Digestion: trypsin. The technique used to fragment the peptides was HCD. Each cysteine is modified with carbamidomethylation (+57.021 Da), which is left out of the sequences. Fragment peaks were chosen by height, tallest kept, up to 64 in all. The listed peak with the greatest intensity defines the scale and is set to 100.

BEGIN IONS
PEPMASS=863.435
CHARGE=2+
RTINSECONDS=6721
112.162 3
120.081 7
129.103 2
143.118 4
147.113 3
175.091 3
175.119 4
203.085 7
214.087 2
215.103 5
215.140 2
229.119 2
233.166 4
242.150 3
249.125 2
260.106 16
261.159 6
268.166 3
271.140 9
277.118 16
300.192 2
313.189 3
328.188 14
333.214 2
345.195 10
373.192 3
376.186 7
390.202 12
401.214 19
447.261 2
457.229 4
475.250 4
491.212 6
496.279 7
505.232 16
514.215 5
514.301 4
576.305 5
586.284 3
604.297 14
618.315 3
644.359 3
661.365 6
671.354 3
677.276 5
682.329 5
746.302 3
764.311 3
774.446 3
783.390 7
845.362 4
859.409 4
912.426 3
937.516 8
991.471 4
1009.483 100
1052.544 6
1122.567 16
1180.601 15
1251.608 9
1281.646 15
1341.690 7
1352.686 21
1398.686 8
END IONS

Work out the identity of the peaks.
120.08  Imm-F
129.10  y1-H2O
147.11  y1
215.10  b2
229.12  int. DI
233.17  int. IF-CO
249.13  int. FE-CO
261.16  int. IF
277.12  int. FE
300.19  a3
328.19  b3
333.21  y3
376.19  int. DIF
390.20  int. IFE
447.26  a4
475.25  b4
496.28  y4
505.23  int. DIFE
514.22  int. PETGE
576.31  a5
586.28  b5-H2O
604.30  b5
677.28  int. PETGEY
682.33  y6
783.39  y7
912.43  y8
991.47  y9-H2O
1009.48  y9
1122.57  y10
1251.61  y11
1398.69  y12

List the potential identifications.
VDIFEIPETGEYSVK
Est. probability: 0.99